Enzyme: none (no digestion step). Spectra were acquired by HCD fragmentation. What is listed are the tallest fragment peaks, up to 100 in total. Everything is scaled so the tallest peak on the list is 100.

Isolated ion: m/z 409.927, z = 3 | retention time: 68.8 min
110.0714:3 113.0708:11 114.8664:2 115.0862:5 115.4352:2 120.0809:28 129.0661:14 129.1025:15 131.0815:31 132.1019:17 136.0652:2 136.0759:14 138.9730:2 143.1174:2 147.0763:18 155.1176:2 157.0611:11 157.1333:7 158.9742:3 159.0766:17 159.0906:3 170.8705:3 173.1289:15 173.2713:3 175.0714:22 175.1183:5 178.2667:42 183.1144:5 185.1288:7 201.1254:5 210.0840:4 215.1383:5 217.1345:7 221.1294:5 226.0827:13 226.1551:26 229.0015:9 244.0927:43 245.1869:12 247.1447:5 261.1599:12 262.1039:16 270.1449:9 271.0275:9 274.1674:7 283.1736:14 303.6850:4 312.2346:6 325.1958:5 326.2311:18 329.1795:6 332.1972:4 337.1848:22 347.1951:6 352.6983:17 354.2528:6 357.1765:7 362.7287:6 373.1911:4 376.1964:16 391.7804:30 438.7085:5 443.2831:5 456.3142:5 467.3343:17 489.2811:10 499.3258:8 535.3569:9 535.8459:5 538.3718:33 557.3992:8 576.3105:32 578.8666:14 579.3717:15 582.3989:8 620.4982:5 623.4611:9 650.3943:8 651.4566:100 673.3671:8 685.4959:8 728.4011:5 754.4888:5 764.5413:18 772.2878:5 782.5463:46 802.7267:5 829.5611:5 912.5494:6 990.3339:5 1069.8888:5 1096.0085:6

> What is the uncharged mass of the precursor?
In daltons, 1226.759, from (m/z − 1.00728) × 3.

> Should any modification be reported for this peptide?
No, none to report.

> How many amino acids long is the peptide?
Residues: 12.

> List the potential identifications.
ASSSLPKKLALL (confidence 0.99)

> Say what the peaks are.
132.1019 y1
245.1869 y2
557.3992 y5
685.4959 y6
782.5463 y7
391.7804 y7^2+
535.3569 y10^2+
578.8666 y11^2+
159.0766 b2
912.5494 b9
131.0815 a2
579.3717 y11^2+ iso1